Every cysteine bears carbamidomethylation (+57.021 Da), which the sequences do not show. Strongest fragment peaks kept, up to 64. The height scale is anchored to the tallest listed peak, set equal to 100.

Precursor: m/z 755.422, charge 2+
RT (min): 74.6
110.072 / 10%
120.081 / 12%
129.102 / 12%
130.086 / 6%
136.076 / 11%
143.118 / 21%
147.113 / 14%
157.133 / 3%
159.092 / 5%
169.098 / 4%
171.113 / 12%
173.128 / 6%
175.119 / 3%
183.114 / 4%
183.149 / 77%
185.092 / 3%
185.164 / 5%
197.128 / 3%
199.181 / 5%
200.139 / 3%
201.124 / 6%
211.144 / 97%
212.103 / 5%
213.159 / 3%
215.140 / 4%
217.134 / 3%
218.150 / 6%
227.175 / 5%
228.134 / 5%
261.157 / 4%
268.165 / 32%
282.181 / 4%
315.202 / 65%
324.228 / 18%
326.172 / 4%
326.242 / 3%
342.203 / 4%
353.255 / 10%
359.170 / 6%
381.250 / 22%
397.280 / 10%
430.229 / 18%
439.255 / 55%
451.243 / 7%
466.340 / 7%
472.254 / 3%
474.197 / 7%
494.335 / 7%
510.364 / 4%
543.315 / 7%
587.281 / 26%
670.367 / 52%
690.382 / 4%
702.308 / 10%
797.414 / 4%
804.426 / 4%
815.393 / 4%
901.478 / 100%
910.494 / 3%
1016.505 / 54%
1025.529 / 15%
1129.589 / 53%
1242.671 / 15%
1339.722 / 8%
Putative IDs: {"GLPLIDPNFIDPAK": "99%"}
Modifications: none
Elemental formula: C71H112N16O20
Calculated mass: 1508.8239 Da
Explained intensity: 87%
Backbone bonds with an ion: 12 of 13
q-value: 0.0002
Taxon: Psylliodes chrysocephalus
Neutral mass: 1508.829 Da
Residues whose order the peaks leave open: G1-L2
Fragment ions:
| m/z | ion |
|---|---|
| 147.11 | y1 |
| 218.15 | y2 |
| 315.20 | y3 |
| 430.23 | y4 |
| 543.32 | y5 |
| 690.38 | y6 |
| 804.43 | y7 |
| 901.48 | y8 |
| 451.24 | y8 2+ |
| 1016.51 | y9 |
| 1129.59 | y10 |
| 1242.67 | y11 |
| 1339.72 | y12 |
| 670.37 | y12 2+ |
| 171.11 | b2 |
| 268.17 | b3 |
| 381.25 | b4 |
| 494.34 | b5 |
| 129.10 | y1-H2O |
| 130.09 | y1-NH3 |
| 200.14 | y2-H2O |
| 201.12 | y2-NH3 |
| 143.12 | a2 |
| 353.26 | a4 |
| 466.34 | a5 |
| 169.10 | internal PA |
| 183.15 | internal LP-CO |
| 199.18 | internal LI-CO |
| 211.14 | internal LP |
| 212.10 | internal PN |
| 227.18 | internal LI |
| 324.23 | internal LPL |
| 326.17 | internal IDP |
| 342.20 | internal LID |
| 359.17 | internal PNF |
| 439.26 | internal PLID |
| 472.25 | internal PNFI |
| 474.20 | internal DPNF |
| 587.28 | internal PNFID |
| 120.08 | F immonium |

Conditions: Derived from Psylliodes chrysocephalus. Sample details: material: whole body, adult females (pool of 4). The protein sample was treated with trypsin for digestion. Instrument and fragmentation method: Q Exactive, HCD.